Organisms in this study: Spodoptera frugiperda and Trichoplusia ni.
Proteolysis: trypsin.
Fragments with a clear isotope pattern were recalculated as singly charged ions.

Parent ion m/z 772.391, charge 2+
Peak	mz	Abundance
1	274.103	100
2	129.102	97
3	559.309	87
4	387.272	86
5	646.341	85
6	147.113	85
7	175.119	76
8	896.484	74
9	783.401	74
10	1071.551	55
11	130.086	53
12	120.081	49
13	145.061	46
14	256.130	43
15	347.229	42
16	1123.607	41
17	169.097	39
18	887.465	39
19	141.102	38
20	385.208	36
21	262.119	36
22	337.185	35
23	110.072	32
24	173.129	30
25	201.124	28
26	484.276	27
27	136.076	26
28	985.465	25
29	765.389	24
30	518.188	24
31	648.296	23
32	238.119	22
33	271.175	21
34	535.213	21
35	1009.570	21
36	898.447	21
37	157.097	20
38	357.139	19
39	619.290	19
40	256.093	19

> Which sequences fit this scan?
SGEFNILHSPDSLK
Probability: 99%
Alternatives: none close

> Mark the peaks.
147.113	y1
347.229	y3
559.309	y5
646.341	y6
783.401	y7
896.484	y8
1009.570	y9
1123.607	y10
145.061	b2
274.103	b3
535.213	b5
648.296	b6
898.447	b8
985.465	b9
129.102	y1-18
130.086	y1-17
765.389	y7-18
256.093	b3-18
518.188	b5-17
173.129	internal SL-28
201.124	internal SL
262.119	internal FN
110.072	Imm-H
120.081	Imm-F

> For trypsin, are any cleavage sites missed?
No, none.

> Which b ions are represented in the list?
b2, b3, b5, b6, b8 and b9.

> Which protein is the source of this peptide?
ATPase H(+)-transporting accessory protein 2 (LOC118270025, A0A9R0D611, Spodoptera frugiperda), residues 32 to 45.

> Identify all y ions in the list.
y1, y3, y5, y6, y7, y8, y9 and y10.